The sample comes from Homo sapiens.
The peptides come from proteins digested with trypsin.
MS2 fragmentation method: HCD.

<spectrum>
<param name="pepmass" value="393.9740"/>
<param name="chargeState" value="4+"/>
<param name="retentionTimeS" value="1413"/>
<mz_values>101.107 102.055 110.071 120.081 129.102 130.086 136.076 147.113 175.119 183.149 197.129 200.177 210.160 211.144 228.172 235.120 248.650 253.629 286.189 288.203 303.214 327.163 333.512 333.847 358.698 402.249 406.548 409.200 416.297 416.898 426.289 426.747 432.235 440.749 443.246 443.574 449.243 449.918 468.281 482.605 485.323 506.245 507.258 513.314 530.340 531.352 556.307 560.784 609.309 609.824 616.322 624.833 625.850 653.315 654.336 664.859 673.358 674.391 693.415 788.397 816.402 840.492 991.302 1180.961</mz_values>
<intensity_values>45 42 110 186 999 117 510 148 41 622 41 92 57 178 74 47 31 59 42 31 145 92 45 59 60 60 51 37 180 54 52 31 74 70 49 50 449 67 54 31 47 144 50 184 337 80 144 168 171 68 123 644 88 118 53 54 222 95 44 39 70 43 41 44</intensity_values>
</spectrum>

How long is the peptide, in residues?
The peptide has 12 residues.

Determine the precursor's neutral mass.
The neutral mass is 1571.867 Da, from (m/z − 1.00728) × 4.

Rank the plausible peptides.
* KVPHRDFYNIRK (0.99)

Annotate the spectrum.
147.11: y1, 303.21: y2, 416.30: y3, 530.34: y4, 693.42: y5, 556.31: y8^2, 624.83: y9^2, 416.90: y9^3, 673.36: y10^2, 449.24: y10^3, 228.17: b2, 440.75: b7^2, 129.10: y1-H2O, 130.09: y1-NH3, 286.19: y2-NH3, 513.31: y4-NH3, 616.32: y9-NH3^2, 664.86: y10-NH3^2, 210.16: b2-H2O, 211.14: b2-NH3, 358.70: b6-NH3^2, 432.24: b7-NH3^2, 101.11: a1, 200.18: a2, 197.13: VP internal, 235.12: PH internal, 506.25: PHRD internal, 653.32: PHRDF internal, 110.07: Imm-H, 120.08: Imm-F, 136.08: Imm-Y